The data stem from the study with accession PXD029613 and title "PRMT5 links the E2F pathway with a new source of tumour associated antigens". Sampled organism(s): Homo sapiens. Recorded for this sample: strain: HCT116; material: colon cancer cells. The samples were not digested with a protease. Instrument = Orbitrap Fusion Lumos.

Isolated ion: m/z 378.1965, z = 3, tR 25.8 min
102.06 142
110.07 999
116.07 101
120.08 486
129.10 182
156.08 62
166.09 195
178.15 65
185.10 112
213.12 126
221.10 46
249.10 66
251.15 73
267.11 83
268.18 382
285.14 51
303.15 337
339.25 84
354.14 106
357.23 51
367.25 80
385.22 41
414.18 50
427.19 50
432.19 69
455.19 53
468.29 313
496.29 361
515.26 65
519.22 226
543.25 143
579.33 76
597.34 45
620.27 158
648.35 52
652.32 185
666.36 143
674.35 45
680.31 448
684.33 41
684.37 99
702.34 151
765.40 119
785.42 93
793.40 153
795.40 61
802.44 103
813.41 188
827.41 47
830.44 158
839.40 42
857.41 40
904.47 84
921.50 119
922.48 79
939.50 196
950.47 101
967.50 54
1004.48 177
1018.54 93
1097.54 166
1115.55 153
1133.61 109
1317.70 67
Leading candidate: KRVETSEHF
How sure: near certain
Modified residues: none
Elemental formula: C49H77N15O16
Theoretical neutral mass: 1131.5673 Da
Explained intensity: 55%
From protein: Lamina-associated polypeptide 2, isoforms beta/gamma (TMPO, P42167)
Location: 260-268
Protein's organism: Homo sapiens
Assignments: 102.06: Imm-E, 110.07: Imm-H, 120.08: Imm-F, 166.09: y(1), 249.10: int(EH-H2O), 267.11: int(EH), 268.18: b(2)-NH3, 285.14: y(2)-H2O, 303.15: y(2), 354.14: int(SEH), 367.25: b(3)-NH3, 385.22: int(RVE), 414.18: y(3)-H2O, 432.19: y(3), 455.19: int(TSEH), 496.29: b(4)-NH3, 519.22: y(4), 597.34: b(5)-NH3, 620.27: y(5), 684.37: b(6)-NH3, 802.44: a(7), 813.41: b(7)-NH3, 830.44: b(7), 939.50: a(8), 950.47: b(8)-NH3, 967.50: b(8), 1004.48: y(8)